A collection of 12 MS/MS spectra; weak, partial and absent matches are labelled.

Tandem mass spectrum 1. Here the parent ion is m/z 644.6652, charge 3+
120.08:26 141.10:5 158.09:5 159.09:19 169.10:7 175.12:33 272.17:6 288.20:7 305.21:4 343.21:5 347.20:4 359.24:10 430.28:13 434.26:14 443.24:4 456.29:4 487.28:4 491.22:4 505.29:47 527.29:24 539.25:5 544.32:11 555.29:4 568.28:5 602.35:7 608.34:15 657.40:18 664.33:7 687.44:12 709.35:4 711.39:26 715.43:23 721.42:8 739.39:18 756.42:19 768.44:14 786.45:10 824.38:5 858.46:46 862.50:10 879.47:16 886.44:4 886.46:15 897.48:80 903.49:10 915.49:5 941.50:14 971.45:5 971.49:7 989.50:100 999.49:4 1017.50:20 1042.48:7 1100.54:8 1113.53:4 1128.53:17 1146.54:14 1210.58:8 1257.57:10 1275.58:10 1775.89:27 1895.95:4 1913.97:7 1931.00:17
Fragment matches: none
Best candidate: unidentified

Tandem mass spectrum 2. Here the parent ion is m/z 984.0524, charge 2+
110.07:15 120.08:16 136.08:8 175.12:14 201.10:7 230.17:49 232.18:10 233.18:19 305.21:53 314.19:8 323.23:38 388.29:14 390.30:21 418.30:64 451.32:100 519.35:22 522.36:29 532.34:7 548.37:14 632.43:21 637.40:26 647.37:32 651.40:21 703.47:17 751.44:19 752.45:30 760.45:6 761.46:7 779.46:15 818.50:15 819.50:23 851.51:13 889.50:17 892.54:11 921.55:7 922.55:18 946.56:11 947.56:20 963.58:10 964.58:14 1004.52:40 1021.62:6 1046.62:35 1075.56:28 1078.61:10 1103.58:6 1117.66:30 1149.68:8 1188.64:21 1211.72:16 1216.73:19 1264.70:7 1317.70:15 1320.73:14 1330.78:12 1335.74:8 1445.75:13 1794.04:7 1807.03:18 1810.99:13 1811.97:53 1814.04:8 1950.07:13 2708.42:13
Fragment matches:
y1 +K[+304.2071]	451.32
y2 +A	522.36
y3 +Q[+0.9840]	651.40
y4 +Q	779.46
y5 +L	892.54
y6 +A	963.58
y7 +D	1078.61
y9 +LE	1320.73
b1 +[+304.2071]-L	418.30
b2 +N	532.34
b3 +D	647.37
b4 +L	760.45
b5 +E	889.50
b6 +D	1004.52
b7 +A	1075.56
b8 +L	1188.64
b10 +QQ[+0.9840]	1445.75
y6-NH3	946.56
a1	390.30
whole tag	305.21
Best candidate: [+304.2071]-LNDLEDALQQ[+0.9840]AK[+304.2071] (fairly confident) / [+304.2071]-LNDLEDALQ[+0.9840]QAK[+304.2071] (doubtful)
Source protein: Keratin, type II cytoskeletal 1 (KRT1, P04264)
Position in protein: 444-455

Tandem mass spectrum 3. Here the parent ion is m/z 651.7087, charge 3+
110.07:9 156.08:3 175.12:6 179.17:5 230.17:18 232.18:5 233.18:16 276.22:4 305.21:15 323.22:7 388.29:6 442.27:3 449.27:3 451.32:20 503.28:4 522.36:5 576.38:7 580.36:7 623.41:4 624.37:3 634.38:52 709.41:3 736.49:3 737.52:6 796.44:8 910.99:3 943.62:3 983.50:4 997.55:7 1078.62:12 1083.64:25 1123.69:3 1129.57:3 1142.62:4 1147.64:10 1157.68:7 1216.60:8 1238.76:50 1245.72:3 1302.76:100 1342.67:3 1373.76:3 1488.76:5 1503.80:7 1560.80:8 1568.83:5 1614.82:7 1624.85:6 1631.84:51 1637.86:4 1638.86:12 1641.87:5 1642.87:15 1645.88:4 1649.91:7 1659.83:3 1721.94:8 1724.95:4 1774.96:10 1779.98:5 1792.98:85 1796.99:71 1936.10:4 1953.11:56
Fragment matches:
y1 +K[+304.2071]	451.32
y2 +E	580.36
y3 +E	709.41
y4 +S	796.44
y7 +FGE	1129.57
y8 +S	1216.60
b1 +[+304.2071]-K[+304.2071]	737.52
b5	1157.68
b7 +SE	1373.76
a3	943.62
precursor	1953.11
whole tag	305.21
Best candidate: [+304.2071]-K[+304.2071]SFGESEEK[+304.2071] (fairly confident)
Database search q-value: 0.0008
Source protein: Adipogenesis regulatory factor (ADIRF, A0A9F2REE8)
Position in protein: 70-78

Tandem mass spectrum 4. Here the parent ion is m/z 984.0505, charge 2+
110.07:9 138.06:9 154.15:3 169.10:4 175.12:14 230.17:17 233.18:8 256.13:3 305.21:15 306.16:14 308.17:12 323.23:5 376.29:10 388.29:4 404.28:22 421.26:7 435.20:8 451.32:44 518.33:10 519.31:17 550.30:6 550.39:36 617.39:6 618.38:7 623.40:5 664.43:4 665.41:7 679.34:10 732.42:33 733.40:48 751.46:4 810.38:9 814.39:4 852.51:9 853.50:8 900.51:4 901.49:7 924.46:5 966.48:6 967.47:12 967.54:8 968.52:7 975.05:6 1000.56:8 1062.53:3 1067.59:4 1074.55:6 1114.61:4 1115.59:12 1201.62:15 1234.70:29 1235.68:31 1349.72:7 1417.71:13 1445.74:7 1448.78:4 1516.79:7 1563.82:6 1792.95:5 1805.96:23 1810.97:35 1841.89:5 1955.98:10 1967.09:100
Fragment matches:
y1 +K[+304.2071]	451.32
y2 +V	550.39
y3 +N	664.43
y4 +S	751.46
y5 +T	852.51
y6 +D	967.54
y9 +PAV	1234.70
y10 +D	1349.72
y11 +V	1448.78
y12 +N[+0.9840]	1563.82
b1 +[+304.2071]-V	404.28
b2 +N[+0.9840]	519.31
b3 +V	618.38
b4 +D	733.40
b6 +PA	901.49
b7 +V	1000.56
b8 +D	1115.59
b11 +TSN	1417.71
b12 +V	1516.79
a1	376.29
precursor-H2O++	975.05
precursor	1967.09
whole tag	305.21
Best candidate: [+304.2071]-VN[+0.9840]VDPAVDTSNVK[+304.2071] (confident)
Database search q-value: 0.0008
Source protein: Filamin-C (FLNC, A0A9F5IMK9)
Position in protein: 1245-1257

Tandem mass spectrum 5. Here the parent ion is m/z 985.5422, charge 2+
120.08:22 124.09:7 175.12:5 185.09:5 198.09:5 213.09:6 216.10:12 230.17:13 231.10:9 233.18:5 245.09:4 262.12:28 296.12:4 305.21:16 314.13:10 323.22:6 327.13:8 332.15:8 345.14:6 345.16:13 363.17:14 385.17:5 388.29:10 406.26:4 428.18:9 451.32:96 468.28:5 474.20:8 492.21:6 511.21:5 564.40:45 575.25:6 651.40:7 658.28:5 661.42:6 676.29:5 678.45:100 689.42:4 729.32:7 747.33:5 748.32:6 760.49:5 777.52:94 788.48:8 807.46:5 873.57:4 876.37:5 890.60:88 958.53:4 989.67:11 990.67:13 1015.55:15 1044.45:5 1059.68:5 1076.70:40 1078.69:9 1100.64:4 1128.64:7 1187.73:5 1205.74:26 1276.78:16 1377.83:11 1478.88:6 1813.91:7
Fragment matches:
y1 +K[+304.2071]	451.32
y2 +L	564.40
y3 +N	678.45
y4 +V	777.52
y5 +I	890.60
y6 +V	989.67
y7 +S	1076.70
y8 +E	1205.74
y9 +A	1276.78
y10 +T	1377.83
y10++	689.42
y11 +T	1478.88
b2 +FN	262.12
b3 +T	363.17
b4 +E	492.21
y3-NH3	661.42
y4-NH3	760.49
y5-NH3	873.57
y7-NH3	1059.68
y8-H2O	1187.73
b2-NH3	245.09
b3-H2O	345.16
b4-H2O	474.20
b5-H2O	575.25
b6-H2O	676.29
b7-H2O	747.33
b7-NH3	748.32
b8-H2O	876.37
internal NT-H2O	198.09
internal TE-H2O	213.09
internal NT	216.10
internal TE	231.10
internal TET-H2O	314.13
internal NTE-H2O	327.13
internal TET	332.15
internal NTE	345.14
Imm-F	120.08
whole tag	305.21
y6 isotope	990.67
Best candidate: FNTETTAESVIVNLK[+304.2071] (confident)
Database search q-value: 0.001
Source protein: Titin (TTN, A0A9F5I8Y1)
Position in protein: 25815-25829

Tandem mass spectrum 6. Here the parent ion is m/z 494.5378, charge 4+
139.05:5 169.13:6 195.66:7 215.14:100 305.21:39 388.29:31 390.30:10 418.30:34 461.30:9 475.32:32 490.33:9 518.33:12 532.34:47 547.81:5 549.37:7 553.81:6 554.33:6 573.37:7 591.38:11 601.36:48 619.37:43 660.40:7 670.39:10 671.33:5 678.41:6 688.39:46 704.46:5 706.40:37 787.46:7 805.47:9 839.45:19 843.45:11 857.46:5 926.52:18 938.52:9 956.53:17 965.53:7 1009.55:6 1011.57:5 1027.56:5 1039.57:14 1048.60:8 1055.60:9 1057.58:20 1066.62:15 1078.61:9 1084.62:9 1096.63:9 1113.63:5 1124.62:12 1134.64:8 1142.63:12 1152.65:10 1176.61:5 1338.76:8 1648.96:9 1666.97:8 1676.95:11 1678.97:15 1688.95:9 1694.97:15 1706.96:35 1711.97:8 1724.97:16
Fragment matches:
y2 +PV	215.14
y4 +GK[+304.2071]	704.46
y5 +E[+23.9581]	857.46
y7 +SL	1057.58
b1 +[+304.2071]-L	418.30
b2 +G	475.32
b3 +G	532.34
b4 +S	619.37
b5 +S	706.40
b6 +V	805.47
y5-H2O	839.45
y7-H2O	1039.57
y8-H2O	1152.65
y10-H2O	1338.76
b4-H2O	601.36
b5-H2O	688.39
b6-H2O	787.46
a1	390.30
a4	591.38
a5	678.41
internal GK[+304.2071]	490.33
whole tag	305.21
Best candidate: [+304.2071]-LGGSSVISLEGK[+304.2071]PV with an aluminium ion in place of three protons (+23.958 Da); the site is not settled (fairly confident)
Source protein: Cofilin-2-like (LOC103062012, A0A9F2R965)
Position in protein: 136-149

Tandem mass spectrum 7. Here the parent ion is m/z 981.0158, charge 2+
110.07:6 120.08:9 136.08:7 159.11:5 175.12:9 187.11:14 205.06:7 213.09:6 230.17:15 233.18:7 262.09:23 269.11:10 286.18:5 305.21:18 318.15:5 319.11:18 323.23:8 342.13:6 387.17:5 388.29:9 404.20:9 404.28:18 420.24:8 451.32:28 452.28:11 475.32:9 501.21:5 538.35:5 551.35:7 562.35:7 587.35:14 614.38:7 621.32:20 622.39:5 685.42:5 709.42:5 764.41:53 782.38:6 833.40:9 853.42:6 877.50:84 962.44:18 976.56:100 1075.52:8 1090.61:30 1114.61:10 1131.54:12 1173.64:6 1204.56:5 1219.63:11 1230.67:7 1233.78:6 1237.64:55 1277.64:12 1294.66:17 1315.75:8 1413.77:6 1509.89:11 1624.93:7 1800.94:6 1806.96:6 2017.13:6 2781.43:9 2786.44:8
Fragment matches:
y2 +SY	269.11
b1 +[+304.2071]-V	404.28
b2 +A	475.32
b3 +S	562.35
b5 +SD	764.41
b6 +L	877.50
b7 +V	976.56
b8 +N	1090.61
b9 +M[+15.9949]	1237.64
b10 +G	1294.66
b9-CH4SO	1173.64
b9-H2O	1219.63
b10-CH4SO	1230.67
b10-NH3	1277.64
internal SV-CO	159.11
internal SV	187.11
internal M[+15.9949]G	205.06
internal NM[+15.9949]	262.09
internal SVV	286.18
internal M[+15.9949]GI	318.15
internal NM[+15.9949]G	319.11
Imm-Y	136.08
whole tag	305.21
Best candidate: [+304.2071]-VASSDLVNM[+15.9949]GISVVSY (confident)
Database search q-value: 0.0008
Source protein: Flotillin (FLOT1, A0A9F2RB87)
Position in protein: 134-149

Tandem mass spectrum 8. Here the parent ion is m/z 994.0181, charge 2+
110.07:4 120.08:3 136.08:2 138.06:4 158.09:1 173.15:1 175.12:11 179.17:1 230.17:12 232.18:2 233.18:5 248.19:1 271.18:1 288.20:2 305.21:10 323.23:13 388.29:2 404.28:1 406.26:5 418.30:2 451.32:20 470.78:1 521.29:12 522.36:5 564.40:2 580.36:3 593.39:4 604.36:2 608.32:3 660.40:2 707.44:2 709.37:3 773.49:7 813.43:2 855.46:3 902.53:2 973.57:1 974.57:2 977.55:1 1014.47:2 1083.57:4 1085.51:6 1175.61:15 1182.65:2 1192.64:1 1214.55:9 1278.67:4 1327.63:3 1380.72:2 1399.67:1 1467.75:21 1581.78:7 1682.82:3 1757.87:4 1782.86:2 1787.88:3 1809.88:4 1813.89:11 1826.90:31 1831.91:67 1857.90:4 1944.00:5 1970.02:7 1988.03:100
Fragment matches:
y1 +R	175.12
y2 +I	288.20
y6	660.40
y7 +L	773.49
y8 +E	902.53
y9 +A	973.57
y11 +SW[+31.9898]	1278.67
y14 +DST	1581.78
b1 +[+304.2071]-T	406.26
b2 +D	521.29
b3 +S	608.32
b4 +T	709.37
b6 +SW[+31.9898]	1014.47
b7 +A	1085.51
b8 +E	1214.55
b9 +L	1327.63
y1-NH3	158.09
y2-NH3	271.18
whole tag	305.21
Best candidate: [+304.2071]-TDSTSW[+31.9898]AELATTVIR (fairly confident)
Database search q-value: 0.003
Source protein: Titin (TTN, A0A9F5I8Y1)
Position in protein: 20495-20509

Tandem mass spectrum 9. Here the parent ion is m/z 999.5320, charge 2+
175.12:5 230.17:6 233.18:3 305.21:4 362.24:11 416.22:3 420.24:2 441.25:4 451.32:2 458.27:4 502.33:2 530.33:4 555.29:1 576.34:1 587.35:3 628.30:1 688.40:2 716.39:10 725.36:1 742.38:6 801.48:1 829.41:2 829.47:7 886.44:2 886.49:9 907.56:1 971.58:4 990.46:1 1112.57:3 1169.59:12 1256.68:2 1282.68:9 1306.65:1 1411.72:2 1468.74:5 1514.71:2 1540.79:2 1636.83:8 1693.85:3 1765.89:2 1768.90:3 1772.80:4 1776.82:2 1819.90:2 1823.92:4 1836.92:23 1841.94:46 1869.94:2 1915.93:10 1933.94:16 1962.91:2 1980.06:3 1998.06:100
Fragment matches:
y1 +R	175.12
y4 +P[+15.9949]GL	458.27
y7 +P[+15.9949]GN	742.38
y8 +S	829.41
y9 +G	886.44
y11 +LP[+15.9949]	1112.57
y12 +G	1169.59
y13 +I	1282.68
y14 +E	1411.72
y15 +G	1468.74
y17 +PA	1636.83
b1 +[+304.2071]-G	362.24
b3 +PA	530.33
b4 +G	587.35
b5 +E	716.39
b6 +I	829.47
b7 +G	886.49
b11	1256.68
b14 +P[+15.9949]GN	1540.79
y4-NH3	441.25
y5-NH3	555.29
y7-NH3	725.36
a3	502.33
a5	688.40
a6	801.48
precursor	1998.06
whole tag	305.21
Best candidate: [+304.2071]-GPAGEIGLP[+15.9949]GSP[+15.9949]GNP[+15.9949]GLR (leaning)

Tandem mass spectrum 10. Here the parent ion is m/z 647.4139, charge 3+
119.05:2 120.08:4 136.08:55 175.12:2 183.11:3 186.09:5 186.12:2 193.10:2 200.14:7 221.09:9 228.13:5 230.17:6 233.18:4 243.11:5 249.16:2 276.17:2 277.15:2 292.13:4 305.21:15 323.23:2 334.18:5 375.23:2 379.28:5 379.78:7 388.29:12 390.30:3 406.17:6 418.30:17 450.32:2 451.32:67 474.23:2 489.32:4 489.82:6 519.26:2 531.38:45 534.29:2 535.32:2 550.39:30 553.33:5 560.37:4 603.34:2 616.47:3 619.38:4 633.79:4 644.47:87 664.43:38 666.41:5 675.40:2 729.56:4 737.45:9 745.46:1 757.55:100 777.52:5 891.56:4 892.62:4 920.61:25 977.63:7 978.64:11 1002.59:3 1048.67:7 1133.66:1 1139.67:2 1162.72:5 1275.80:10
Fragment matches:
y1 +K[+304.2071]	451.32
y2 +V	550.39
y3 +N	664.43
y4 +L	777.52
y5 +N	891.56
b1 +[+304.2071]-L	418.30
b2 +L	531.38
b3 +I	644.47
b4 +L	757.55
b5 +Y	920.61
b6 +G	977.63
b7 +A	1048.67
b8 +N	1162.72
b9 +L	1275.80
y7-NH3	1002.59
a1	390.30
a3	616.47
a4	729.56
a5	892.62
internal AN	186.09
internal YG-CO	193.10
internal NL-CO	200.14
internal YG	221.09
internal NL	228.13
internal GAN	243.11
internal LY-CO	249.16
internal LY	277.15
internal YGA	292.13
internal LYG	334.18
internal YGAN	406.17
Imm-Y	136.08
whole tag	305.21
b6 isotope	978.64
Best candidate: [+304.2071]-LLILYGANLNVK[+304.2071] selected as M+1 (confident)
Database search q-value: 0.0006
Source protein: Ankyrin repeat domain-containing protein 1 (ANKRD1, A0A9F2MYA0)
Position in protein: 270-281

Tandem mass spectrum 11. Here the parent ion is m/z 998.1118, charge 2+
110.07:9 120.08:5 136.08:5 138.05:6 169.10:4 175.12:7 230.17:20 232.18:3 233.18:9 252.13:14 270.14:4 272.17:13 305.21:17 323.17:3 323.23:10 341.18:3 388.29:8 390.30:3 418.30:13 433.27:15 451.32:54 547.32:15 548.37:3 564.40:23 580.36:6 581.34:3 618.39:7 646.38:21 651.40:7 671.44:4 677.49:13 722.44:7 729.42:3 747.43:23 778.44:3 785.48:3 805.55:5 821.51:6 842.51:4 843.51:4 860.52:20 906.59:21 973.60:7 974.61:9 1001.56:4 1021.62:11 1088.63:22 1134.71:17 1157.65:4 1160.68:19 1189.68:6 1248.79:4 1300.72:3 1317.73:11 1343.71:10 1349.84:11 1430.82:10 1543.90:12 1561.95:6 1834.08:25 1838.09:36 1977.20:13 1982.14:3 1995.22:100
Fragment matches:
y1 +K[+304.2071]	451.32
y2 +L	564.40
y3 +I	677.49
y4 +Q	805.55
y5 +T	906.59
y6 +D	1021.62
y7 +L	1134.71
y11	1561.95
b1 +[+304.2071]-Q	433.27
b2 +N	547.32
b3 +V	646.38
b4 +T	747.43
b5 +I	860.52
b6 +L	973.60
b7 +D	1088.63
b8 +T	1189.68
b9 +Q	1317.73
b10 +I	1430.82
b11 +L	1543.90
b4-H2O	729.42
b5-H2O	842.51
a3	618.39
whole tag	305.21
b5-H2O isotope	843.51
b6 isotope	974.61
Best candidate: [+304.2071]-QNVTILDTQILK[+304.2071] selected as M+1 (confident)
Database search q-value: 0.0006
Source protein: Myoferlin isoform X1 (MYOF, A0A9F2WFG4)
Position in protein: 713-724

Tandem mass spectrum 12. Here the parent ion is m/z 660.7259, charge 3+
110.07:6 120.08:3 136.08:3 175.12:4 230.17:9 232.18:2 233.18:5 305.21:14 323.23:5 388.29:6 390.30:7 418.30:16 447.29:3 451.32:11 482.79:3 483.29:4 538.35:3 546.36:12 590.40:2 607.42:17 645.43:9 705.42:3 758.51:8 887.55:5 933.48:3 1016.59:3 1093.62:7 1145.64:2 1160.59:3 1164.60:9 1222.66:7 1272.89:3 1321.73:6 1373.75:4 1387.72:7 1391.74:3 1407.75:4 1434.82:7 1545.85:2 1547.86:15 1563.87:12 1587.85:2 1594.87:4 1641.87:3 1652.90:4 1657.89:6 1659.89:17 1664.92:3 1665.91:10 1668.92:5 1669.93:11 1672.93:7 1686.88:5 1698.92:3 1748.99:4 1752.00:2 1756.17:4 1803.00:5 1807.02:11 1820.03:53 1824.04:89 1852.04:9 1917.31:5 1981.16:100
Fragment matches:
y1 +R	175.12
y2 +K[+304.2071]	607.42
y5++ +VEQ[+0.9840]	482.79
y6 +E	1093.62
y8 +EV	1321.73
y9 +L	1434.82
b1 +[+304.2071]-L	418.30
b2 +Q	546.36
b5 +LEV	887.55
b6 +E	1016.59
b9 +VEQ[+0.9840]	1373.75
y2-NH3	590.40
y10-NH3	1545.85
a1	390.30
whole tag	305.21
Best candidate: [+304.2071]-LQLEVEVEQ[+0.9840]K[+304.2071]R (leaning) / [+304.2071]-LQLVEEVEQ[+0.9840]K[+304.2071]R (doubtful)

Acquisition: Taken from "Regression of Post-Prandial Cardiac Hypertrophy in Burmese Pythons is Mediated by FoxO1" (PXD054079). Biological source: Python bivittatus. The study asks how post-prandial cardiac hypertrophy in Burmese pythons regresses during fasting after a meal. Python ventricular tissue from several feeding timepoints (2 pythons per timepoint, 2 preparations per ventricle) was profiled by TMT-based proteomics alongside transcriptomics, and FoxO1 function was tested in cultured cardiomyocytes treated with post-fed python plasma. Ventricle lysed in SDS buffer, reduced/alkylated, SP3 digestion with Lys-C/trypsin, TMTpro 16-plex labelling, high-pH reversed-phase fractionation into 12 fractions, nano C18 LC on Q Exactive HF-X, HCD MS2 data-dependent top-15. Protease: trypsin. The instrument used was Q Exactive HF-X. Where isotope peaks gave a fragment's charge, it was converted to its singly charged m/z.